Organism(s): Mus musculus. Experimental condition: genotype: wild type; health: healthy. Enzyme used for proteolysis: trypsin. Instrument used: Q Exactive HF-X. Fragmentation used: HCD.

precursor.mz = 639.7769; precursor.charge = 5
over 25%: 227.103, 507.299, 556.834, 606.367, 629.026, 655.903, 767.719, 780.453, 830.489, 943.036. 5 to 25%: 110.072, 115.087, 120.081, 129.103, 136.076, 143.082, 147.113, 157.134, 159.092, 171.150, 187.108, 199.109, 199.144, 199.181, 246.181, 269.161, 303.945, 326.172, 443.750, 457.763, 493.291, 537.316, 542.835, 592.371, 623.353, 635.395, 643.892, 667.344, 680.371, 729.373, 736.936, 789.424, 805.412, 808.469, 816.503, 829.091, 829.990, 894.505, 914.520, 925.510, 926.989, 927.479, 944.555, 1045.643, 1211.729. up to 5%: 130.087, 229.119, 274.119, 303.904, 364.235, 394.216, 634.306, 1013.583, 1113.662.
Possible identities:
#1 LLHKGHEVVVVVPEVSWQLTKPLNFVVK | very strong, 99%
Modified residues: none
Chemical formula: C152H244N38O37
Precursor error: +3.2 ppm
Bonds covered: 16 of 27
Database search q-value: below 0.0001
Source protein: UDP-glucuronosyltransferase 1A7 (Ugt1a7, Q6ZQM8)
Position in protein: 48-75
Taxon: Mus musculus
Neutral mass: 3193.848 Da
Order not fixed by the main ion series: L1-H3, K4-V8, Q18-L19, T20-K21, P22-L23, N24-V26
Ion assignments: 606.367 (y5+); 556.834 (b10++); 943.036 (y16++); 629.026 (y16+++); 507.299 (b9++); 655.903 (b12++); 780.453 (y13++); 227.103 (internal-PE); 830.489 (y14++ isotope); 129.103 (y1-H2O+); 829.990 (y14++); 120.081 (imm. F); 816.503 (y7+); 159.092 (imm. W); 894.505 (y15++); 944.555 (y25+++); 736.936 (y12++); 147.113 (y1+); 199.109 (internal-PE-CO); 1045.643 (y9+); 326.172 (internal-VPE); 246.181 (y2+); 171.150 (internal-VV-CO); 643.892 (y11++); 199.144 (internal-VV); 187.108 (internal-VS); 914.520 (b8+); 457.763 (b8++); 199.181 (a2+); 1211.729 (b11+); 110.072 (imm. H); 1013.583 (b9+); 130.087 (y1-NH3+); 274.119 (internal-SW); 364.235 (b3+); 229.119 (internal-EV)